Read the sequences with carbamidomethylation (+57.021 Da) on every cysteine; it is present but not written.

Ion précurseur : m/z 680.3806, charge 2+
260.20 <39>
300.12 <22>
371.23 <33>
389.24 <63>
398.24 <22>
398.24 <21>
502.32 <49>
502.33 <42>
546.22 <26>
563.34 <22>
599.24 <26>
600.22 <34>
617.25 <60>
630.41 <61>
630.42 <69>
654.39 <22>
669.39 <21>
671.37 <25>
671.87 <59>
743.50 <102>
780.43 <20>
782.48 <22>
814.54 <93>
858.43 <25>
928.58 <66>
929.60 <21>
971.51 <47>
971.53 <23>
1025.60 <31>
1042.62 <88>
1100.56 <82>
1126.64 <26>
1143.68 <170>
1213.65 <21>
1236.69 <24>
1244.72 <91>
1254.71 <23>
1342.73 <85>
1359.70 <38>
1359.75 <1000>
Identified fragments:
260.20  y2 +IK
389.24  y3 +E
502.32  y4 +I
630.42  y5 +K
743.50  y6 +L
814.54  y7 +A
928.58  y8 +N
1042.62  y9 +N
1143.68  y10 +T
1244.72  y11 +T
546.22  b5
617.25  b6 +A
858.43  b8 +LK
971.51  b9 +I
1100.56  b10 +E
1213.65  b11 +I
371.23  y3-H2O
1025.60  y9-NH3
1126.64  y10-NH3
563.34  y10-H2O^2
300.12  b3-H2O
599.24  b6-H2O
600.22  b6-NH3
671.37  parent-H2O^2
671.87  parent-NH3^2
1359.75  parent
Match: DTTNNALKIEIK
Confidence: firm, 99%
Mods: none
Theoretical neutral mass: 1358.7405 Da
Explained intensity: 84%
Protein: Thiol-activated cytolysin (D1632_04110, A0A3M7LGC3)
Precursor neutral mass: 1358.747 Da
Order taken from the database: none

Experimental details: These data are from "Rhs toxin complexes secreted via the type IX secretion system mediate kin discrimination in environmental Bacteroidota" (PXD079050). Sampled organism(s): Chryseobacterium nematophagum. Digestion of the proteins employed trypsin. Acquisition instrument: timsTOF HT.